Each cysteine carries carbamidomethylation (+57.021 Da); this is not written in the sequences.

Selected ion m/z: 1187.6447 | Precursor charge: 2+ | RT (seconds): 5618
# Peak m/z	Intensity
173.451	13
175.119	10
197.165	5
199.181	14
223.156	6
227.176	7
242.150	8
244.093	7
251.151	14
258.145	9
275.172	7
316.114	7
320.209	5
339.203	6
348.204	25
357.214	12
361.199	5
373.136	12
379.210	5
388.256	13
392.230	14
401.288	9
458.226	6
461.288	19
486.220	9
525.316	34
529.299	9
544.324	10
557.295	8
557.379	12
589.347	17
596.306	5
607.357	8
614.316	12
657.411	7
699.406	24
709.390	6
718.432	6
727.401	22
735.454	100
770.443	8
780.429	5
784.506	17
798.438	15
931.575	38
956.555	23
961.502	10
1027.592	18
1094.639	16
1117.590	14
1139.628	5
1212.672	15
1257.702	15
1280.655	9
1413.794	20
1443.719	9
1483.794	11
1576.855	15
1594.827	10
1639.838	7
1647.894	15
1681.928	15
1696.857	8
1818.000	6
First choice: KLDEAGIAYGVYYPVPLHLQK
Assignment confidence: 99%
Close rivals: none close
Modified residues: none; Elemental formula: C113H172N26O30; Intensity explained: 71%; Cleavages seen: 13 of 20; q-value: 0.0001; Organism: Fusobacterium nucleatum; Stretches of unproven order: K1-D3, E4-A5, G10-V11, P14-V15, P16-L17, Q20-K21
Ion assignments: internal LH-CO = 223.156; internal LQ = 242.150; internal LH = 251.151; y2-NH3 = 258.145; y2 = 275.172; internal DEA = 316.114; b3-H2O = 339.203; internal PLH = 348.204; b3 = 357.214; internal DEAG = 373.136; internal HLQ = 379.210; y3 = 388.256; internal PLHL = 461.288; y4 = 525.316; a5 = 529.299; internal PVPLH = 544.324; b5 = 557.295; internal PLHLQ = 589.347; b6-H2O = 596.306; b6 = 614.316; internal PVPLHL = 657.411; a7 = 699.406; b7-H2O = 709.390; y6-NH3 = 718.432; b7 = 727.401; y6 = 735.454; a8 = 770.443; b8-H2O = 780.429; b8 = 798.438; y8 = 931.575; b9 = 961.502; y9 = 1094.639; b11 = 1117.590; y10 = 1257.702; b12 = 1280.655; y12 = 1413.794; b13 = 1443.719; y13 = 1576.855; b15 = 1639.838; y14 = 1647.894; y16 = 1818.000

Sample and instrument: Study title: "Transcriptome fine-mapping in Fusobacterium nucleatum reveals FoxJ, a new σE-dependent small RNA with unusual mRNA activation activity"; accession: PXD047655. Organism(s): Fusobacterium nucleatum subsp. nucleatum ATCC 23726. Peptides were produced with trypsin as the protease. Setup: Orbitrap Fusion, HCD.